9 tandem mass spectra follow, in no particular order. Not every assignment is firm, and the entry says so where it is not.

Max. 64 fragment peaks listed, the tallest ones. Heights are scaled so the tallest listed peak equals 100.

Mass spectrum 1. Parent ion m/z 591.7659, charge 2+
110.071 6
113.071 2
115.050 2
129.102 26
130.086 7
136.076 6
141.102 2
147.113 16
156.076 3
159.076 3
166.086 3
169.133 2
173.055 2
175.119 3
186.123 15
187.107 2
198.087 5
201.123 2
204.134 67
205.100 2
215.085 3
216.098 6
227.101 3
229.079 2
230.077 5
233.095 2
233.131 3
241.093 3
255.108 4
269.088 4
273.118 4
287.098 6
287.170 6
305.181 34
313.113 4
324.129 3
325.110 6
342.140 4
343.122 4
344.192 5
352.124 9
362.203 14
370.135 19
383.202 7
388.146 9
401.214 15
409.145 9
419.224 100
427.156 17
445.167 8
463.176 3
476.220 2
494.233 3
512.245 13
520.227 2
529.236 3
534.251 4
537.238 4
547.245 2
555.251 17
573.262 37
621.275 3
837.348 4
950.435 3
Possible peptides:
1. MTLSETGQC(cam)R	70%
2. another sequence or form	30%
Identified fragments: 837.348 y7, 175.119 y1, 215.085 b2-H2O, 621.275 y5, 950.435 y8, 205.100 a2, 233.095 b2, 520.227 y4

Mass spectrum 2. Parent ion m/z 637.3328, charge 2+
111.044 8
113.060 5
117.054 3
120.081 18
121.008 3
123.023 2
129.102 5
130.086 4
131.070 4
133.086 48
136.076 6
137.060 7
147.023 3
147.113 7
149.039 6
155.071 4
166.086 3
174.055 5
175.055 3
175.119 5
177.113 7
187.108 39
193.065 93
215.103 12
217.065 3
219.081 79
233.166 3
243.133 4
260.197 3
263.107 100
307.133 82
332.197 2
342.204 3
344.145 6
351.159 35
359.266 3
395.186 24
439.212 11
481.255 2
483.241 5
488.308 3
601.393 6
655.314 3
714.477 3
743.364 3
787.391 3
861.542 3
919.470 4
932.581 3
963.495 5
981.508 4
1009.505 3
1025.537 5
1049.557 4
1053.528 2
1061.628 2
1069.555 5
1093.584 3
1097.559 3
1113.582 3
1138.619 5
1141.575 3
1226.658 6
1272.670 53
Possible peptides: no confident match

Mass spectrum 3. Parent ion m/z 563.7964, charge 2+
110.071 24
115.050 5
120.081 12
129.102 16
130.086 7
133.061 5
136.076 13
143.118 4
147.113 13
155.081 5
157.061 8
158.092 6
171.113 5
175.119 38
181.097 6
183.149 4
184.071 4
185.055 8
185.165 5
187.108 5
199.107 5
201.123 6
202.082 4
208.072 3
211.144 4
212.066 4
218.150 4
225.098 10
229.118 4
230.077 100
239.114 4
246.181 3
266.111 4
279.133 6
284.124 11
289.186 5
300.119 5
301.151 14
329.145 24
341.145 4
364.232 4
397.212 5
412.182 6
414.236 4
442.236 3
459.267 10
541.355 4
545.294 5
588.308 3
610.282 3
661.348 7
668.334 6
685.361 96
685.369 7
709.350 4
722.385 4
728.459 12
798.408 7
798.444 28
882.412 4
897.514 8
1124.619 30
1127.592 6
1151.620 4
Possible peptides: no confident match

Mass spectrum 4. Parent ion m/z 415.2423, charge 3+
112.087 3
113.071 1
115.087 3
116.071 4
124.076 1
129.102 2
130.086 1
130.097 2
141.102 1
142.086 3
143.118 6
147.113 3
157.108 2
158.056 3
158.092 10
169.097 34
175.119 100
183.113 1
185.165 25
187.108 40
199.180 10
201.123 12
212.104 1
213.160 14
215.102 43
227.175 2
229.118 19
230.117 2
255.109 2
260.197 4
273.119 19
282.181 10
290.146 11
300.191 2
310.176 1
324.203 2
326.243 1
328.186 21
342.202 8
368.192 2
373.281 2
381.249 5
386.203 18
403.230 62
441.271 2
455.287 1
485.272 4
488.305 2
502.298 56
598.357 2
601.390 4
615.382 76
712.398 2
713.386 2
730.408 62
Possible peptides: unassigned

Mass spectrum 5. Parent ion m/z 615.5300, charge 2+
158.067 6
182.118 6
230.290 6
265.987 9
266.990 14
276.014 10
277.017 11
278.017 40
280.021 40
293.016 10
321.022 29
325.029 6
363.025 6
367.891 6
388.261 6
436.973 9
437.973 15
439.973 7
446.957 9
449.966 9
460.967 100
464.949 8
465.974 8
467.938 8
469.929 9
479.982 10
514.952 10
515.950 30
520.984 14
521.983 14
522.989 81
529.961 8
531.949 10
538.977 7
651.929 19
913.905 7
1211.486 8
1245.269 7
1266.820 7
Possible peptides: not identified

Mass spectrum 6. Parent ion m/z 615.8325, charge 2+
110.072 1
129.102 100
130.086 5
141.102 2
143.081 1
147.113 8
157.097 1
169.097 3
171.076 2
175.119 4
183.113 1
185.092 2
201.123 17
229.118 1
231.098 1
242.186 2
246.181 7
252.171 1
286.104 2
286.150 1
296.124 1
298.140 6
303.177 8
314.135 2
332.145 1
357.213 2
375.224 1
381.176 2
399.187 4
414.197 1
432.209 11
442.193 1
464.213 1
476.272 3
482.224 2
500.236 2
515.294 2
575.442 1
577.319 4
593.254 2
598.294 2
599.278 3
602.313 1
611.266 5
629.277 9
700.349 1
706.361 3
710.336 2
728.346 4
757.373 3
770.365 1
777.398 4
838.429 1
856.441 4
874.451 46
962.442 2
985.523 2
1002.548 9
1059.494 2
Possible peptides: unknown

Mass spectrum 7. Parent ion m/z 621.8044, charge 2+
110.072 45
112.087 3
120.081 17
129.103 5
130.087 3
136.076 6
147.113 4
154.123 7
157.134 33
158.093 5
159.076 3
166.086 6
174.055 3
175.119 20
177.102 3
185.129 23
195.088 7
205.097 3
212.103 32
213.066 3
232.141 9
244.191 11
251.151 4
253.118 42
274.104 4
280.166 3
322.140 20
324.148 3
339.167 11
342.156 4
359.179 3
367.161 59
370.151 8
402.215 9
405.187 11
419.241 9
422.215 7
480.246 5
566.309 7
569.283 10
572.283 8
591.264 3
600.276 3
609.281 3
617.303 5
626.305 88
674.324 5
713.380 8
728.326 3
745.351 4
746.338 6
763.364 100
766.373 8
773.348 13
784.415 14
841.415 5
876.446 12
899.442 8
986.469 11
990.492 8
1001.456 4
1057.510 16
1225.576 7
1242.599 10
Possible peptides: unassigned

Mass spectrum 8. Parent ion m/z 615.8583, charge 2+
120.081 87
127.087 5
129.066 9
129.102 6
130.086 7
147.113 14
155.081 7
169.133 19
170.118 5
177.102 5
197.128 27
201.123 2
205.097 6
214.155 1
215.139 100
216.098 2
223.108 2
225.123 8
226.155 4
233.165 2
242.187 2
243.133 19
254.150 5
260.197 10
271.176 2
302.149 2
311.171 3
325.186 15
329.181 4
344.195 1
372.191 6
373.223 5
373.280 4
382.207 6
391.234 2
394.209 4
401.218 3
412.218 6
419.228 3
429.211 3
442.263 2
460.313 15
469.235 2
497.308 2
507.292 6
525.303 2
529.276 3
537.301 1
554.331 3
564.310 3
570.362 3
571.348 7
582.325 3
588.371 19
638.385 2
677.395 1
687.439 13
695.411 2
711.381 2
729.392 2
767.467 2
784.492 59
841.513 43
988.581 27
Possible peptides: no peptide assigned

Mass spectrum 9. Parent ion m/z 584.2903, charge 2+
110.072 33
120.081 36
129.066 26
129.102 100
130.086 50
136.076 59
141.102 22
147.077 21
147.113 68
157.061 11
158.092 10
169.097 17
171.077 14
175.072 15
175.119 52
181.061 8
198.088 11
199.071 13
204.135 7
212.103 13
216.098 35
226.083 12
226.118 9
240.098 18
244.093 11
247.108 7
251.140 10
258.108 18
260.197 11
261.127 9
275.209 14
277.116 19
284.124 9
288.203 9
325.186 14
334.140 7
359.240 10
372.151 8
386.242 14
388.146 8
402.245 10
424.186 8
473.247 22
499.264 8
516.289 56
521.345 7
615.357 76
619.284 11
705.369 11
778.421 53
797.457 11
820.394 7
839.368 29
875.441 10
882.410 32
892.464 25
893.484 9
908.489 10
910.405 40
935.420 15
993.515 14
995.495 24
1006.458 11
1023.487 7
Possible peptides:
1. QSNSVSYNIR	40%
2. another sequence or form	60%
Identified fragments: 136.076 immonium Y, 175.119 y1, 216.098 b2, 199.071 b2-NH3, 198.088 b2-H2O, 402.245 y3, 158.092 y1-NH3, 288.203 y2

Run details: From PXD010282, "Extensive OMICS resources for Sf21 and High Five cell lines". Species listed for the study: Spodoptera frugiperda and Trichoplusia ni. The peptides result from digestion with trypsin. The peak lists were processed by MaxQuant, which moves fragments of known charge to their 1+ m/z.